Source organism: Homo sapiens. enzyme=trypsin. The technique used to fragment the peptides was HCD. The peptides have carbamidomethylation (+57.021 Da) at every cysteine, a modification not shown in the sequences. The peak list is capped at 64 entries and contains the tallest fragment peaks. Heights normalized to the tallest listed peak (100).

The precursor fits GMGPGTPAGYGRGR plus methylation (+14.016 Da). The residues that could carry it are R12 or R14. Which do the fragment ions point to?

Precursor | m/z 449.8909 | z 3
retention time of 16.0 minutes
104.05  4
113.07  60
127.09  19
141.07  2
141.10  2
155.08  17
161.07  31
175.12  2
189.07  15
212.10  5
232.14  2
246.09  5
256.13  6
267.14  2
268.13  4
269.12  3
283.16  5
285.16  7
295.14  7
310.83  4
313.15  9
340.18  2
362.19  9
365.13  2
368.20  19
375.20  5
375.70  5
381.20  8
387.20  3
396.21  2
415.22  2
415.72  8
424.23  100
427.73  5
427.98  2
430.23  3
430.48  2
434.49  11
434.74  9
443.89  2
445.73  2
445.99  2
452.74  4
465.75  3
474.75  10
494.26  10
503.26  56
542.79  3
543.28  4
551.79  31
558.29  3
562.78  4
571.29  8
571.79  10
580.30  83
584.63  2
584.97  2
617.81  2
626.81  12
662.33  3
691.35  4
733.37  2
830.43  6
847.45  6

Result: site R12, GMGPGTPAGYGR[Methyl]GR. When tested against y1 at 175.12 and y2 at 232.14, the placement at R12 holds and the placement at R14 does not.

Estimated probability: 0.99
Marked peaks:
immonium M	104.05
int GP-CO	127.09
int GP	155.08
a2	161.07
y1	175.12
b2	189.07
int GPG	212.10
y2	232.14
b3	246.09
int PGT	256.13
int GPGT	313.15
y6 2+	340.18
y11 3+	368.20
y7 2+	375.70
y12 3+	387.20
y8-NH3 2+	415.72
y8 2+	424.23
prec-H2O 3+	443.89
y9-H2O 2+	465.75
y9 2+	474.75
y10-H2O 2+	494.26
y10 2+	503.26
y11-H2O 2+	542.79
y11-NH3 2+	543.28
y11 2+	551.79
y12-H2O 2+	571.29
y12-NH3 2+	571.79
y12 2+	580.30
y6-NH3	662.33
y7-NH3	733.37
y8-NH3	830.43
y8	847.45